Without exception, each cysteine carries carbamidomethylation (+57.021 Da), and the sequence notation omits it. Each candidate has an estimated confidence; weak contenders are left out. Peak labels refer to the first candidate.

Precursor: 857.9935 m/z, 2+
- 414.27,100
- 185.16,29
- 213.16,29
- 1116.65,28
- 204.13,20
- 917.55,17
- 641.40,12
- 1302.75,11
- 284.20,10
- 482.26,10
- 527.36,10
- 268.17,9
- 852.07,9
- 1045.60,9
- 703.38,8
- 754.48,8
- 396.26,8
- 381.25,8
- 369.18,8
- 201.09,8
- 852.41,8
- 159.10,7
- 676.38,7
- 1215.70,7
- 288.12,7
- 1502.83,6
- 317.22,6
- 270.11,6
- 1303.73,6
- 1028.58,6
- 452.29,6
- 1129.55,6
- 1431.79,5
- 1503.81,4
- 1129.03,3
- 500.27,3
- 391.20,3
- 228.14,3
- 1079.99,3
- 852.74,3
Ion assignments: 204.13 is y2 +GK, 317.22 is y3 +L, 414.27 is y4 +P, 527.36 is y5 +I, 641.40 is y6 +N, 754.48 is y7 +L, 917.55 is y8 +Y, 1045.60 is y9 +Q, 1116.65 is y10 +A, 1215.70 is y11 +V, 1302.75 is y12 +S, 1431.79 is y13 +E, 1502.83 is y14 +A, 213.16 is b2 +VL, 284.20 is b3 +A, 500.27 is b5 +ES, 396.26 is y4-H2O, 1028.58 is y9-NH3, 482.26 is b5-H2O, 185.16 is a2, 201.09 is internal-AE, 228.14 is internal-LN, 268.17 is internal-PLG, 270.11 is internal-AES-H2O, 288.12 is internal-AES, 381.25 is internal-IPLG, 391.20 is internal-YLN
Candidate peptides:
- VLAESVAQYLNIPLGK (confidence 0.99)
Error: +3.5 ppm
Bond coverage: 13 of 15
Protein: Ribose-phosphate pyrophosphokinase (prsA, Q57BY4)
Location: 11-26
Protein's organism: Brucella abortus
Precursor neutral mass: 1713.972 Da
Order taken from the database: V1-L2, G15-K16

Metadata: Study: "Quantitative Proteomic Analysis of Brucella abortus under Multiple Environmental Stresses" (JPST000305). Biological source: Brucella abortus. Experimental condition: strain: 104-M; material: cells. Protein digestion was performed with trypsin. Instrument of acquisition: Q Exactive.